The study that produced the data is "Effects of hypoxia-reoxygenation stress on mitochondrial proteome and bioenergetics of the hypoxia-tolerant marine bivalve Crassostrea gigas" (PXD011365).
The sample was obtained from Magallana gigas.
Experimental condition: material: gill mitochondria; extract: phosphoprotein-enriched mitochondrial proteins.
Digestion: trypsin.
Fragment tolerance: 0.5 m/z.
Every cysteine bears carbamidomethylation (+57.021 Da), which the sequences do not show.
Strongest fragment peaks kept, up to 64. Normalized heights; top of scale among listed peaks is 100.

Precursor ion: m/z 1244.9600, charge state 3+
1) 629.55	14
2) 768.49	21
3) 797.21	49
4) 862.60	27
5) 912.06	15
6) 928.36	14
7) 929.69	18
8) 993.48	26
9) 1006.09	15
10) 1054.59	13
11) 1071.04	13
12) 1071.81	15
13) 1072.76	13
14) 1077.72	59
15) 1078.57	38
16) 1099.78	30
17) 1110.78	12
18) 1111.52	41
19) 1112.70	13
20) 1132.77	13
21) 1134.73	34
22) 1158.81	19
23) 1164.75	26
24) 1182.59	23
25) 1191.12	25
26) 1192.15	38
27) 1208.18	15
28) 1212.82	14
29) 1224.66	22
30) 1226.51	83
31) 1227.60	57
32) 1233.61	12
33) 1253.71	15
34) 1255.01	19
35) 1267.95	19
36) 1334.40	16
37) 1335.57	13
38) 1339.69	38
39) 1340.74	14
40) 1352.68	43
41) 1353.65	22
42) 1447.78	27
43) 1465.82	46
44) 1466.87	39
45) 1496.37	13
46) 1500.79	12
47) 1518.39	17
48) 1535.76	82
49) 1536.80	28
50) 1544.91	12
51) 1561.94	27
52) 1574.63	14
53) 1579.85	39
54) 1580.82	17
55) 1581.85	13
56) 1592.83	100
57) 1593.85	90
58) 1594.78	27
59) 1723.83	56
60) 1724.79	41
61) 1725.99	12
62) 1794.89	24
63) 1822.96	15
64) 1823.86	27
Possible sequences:
1. ELPDEDKIELAVINPAYVMGPVIN(deam)GSMSTSSEVVK (85%)
Formula: C163H266N38O57S2
Theoretical neutral mass: 3731.8525 Da
Precursor error: +1.5 ppm
Explained intensity: 66%
Residues whose order the peaks leave open: E1-L10, P15-A16, P21-V22, S26-K35
Ions assigned:
* 1054.59 = y10
* 1111.52 = y11
* 1226.51 = y12
* 1339.69 = y13
* 1535.76 = y15
* 768.49 = y15(2+)
* 1592.83 = y16
* 1723.83 = y17
* 862.60 = y17(2+)
* 1822.96 = y18
* 912.06 = y18(2+)
* 993.48 = y19(2+)
* 1077.72 = y21(2+)
* 1134.73 = y22(2+)
* 1191.12 = y23(2+)
* 1182.59 = b10
* 1253.71 = b11
* 1352.68 = b12
* 1465.82 = b13
* 1579.85 = b14
* 1071.04 = b19(2+)
* 1099.78 = b20(2+)
* 1447.78 = b13-18
* 1112.70 = y11 M+1
* 1227.60 = y12 M+1
* 1340.74 = y13 M+1
* 1353.65 = b12 M+1
* 1466.87 = b13 M+1
* 1536.80 = y15 M+1
* 1580.82 = b14 M+1
* 1593.85 = y16 M+1
* 1724.79 = y17 M+1